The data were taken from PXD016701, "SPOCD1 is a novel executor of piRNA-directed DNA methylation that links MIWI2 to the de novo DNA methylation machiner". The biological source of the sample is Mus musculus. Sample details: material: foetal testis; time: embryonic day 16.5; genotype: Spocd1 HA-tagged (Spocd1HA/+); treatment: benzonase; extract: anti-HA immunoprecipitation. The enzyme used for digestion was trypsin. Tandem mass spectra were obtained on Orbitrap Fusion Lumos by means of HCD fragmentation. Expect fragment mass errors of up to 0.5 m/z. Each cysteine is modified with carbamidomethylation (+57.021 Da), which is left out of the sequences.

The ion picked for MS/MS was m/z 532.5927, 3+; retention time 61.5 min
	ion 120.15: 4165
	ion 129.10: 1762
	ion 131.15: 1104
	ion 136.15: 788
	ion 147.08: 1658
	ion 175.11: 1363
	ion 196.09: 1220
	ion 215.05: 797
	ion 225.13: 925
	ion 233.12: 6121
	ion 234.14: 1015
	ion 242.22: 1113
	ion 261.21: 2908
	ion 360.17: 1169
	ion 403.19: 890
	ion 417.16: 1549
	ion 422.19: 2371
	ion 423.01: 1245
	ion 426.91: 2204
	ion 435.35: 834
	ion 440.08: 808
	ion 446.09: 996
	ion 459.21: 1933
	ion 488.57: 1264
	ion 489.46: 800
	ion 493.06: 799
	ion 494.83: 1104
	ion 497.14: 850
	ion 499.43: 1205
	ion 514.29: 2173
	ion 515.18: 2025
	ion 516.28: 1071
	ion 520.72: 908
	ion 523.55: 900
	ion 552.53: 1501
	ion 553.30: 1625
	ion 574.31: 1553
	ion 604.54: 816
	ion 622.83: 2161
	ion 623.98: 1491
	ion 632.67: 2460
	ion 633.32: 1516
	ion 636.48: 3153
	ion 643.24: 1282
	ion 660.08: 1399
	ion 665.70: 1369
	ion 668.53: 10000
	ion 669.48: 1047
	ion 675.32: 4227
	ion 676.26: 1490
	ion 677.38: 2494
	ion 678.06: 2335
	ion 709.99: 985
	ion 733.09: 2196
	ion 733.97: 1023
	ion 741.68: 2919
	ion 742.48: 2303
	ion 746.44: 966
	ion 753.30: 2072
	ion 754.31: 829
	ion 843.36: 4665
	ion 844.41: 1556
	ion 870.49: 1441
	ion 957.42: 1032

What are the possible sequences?
- LFACM[Oxidation]NPATDVGKR [0.99]

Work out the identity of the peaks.
| m/z | ion |
|---|---|
| 120.15 | immonium F |
| 175.11 | y1 |
| 233.12 | a2 |
| 261.21 | b2 |
| 360.17 | y3 |
| 422.19 | y8++ or y11+++ |
| 459.21 | y4 |
| 574.31 | y5 |
| 632.67 | y11++ |
| 668.53 | y12++ |
| 675.32 | y6 |
| 676.26 | y6 isotope |
| 746.44 | y7 |
| 753.30 | b6 |
| 754.31 | b6 isotope |
| 843.36 | y8 |
| 844.41 | y8 isotope |
| 957.42 | y9 |

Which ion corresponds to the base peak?
That peak, m/z 668.53, is y12++: the last 12 residues (ACMNPATDVGKR), charge 2+.

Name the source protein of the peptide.
Midasin (Mdn1, A2ANY6), residues 875 to 888.

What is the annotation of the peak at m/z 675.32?
For m/z 675.32, the assignment is y6: the last 6 residues (TDVGKR), charge 1+.

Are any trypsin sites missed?
1; cleavage was missed after K13.